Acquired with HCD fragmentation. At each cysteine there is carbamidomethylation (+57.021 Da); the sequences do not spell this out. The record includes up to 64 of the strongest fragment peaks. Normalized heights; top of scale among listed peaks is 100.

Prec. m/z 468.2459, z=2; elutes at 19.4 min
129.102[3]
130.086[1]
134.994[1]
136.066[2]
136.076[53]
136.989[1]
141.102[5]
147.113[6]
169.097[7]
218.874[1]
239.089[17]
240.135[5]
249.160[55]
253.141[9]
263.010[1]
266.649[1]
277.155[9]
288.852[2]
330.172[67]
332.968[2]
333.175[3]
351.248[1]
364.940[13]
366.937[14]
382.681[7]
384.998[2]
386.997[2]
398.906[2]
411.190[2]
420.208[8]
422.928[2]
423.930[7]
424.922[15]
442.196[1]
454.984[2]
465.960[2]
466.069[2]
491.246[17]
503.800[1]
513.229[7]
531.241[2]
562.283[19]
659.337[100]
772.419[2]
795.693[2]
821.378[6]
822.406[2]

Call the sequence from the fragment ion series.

The precursor's neutral mass is 934.477 Da, given m/z 468.2459 and charge 2+.

With water plus a proton (19.018) as the starting point, the y ladder from the C-terminus reads:
y1 147.113: +128.095 = K
y? 333.175: +186.062 = maybe W, or A + D, or E + G; order not shown
y? 420.208: +87.033 = S
y? 491.246: +71.038 = A
y? 562.283: +71.037 = A
y? 659.337: +97.054 = P
y? 772.419: +113.082 = L/I
How far from the last y ion to MH+? 163.07 = Y

Result: YLPAAS<gap 186.062>K, incomplete where a mass is shown. Each L may be isoleucine.

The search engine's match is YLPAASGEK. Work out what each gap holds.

- GE: calculated 186.064, observed 186.062
Peptide mass: 934.476 Da (calculated).

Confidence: high
What each peak is: {"y1-H2O": 129.10, "y1-NH3": 130.09, "Y immonium": 136.08, "PA-CO internal": 141.10, "y1": 147.11, "PA internal": 169.10, "PAA internal": 240.14, "a2": 249.16, "b2": 277.16, "y7^2": 330.17, "y3": 333.18, "y4": 420.21, "y5": 491.25, "PAASGE internal": 513.23, "y6": 562.28, "y7": 659.34, "y8": 772.42}